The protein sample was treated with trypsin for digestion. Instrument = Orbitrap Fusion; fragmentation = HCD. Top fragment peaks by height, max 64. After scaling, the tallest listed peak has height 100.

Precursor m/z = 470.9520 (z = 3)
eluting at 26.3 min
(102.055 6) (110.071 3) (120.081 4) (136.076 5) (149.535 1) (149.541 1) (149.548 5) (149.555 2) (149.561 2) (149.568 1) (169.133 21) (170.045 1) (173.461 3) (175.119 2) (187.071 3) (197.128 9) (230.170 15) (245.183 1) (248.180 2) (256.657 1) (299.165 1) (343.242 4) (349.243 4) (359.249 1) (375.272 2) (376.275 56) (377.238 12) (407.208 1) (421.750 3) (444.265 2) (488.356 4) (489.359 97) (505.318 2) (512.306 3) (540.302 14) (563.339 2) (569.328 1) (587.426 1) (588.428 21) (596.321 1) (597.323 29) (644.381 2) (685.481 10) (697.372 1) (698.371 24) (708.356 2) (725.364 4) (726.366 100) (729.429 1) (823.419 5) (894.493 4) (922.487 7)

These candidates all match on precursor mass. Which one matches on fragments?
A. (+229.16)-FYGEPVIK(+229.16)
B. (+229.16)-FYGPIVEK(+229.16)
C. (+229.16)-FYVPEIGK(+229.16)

Choice A ((+229.16)-FYGEPVIK(+229.16)).

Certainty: very high
Labelled peaks:
b4: 726.366
y2: 489.359
y1: 376.275
b3: 597.323
a4: 698.371
int(PV-CO): 169.133
y3: 588.428
whole tag: 230.170
b2: 540.302
b1: 377.238
y4: 685.481
int(PV): 197.128
b6: 922.487
imm. E: 102.055
b5: 823.419
imm. Y: 136.076
a6: 894.493
y4++: 343.242
imm. F: 120.081
a1: 349.243
int(GE): 187.071
a2: 512.306
b4-H2O: 708.356
y2++: 245.183
a3: 569.328
y1-NH3: 359.249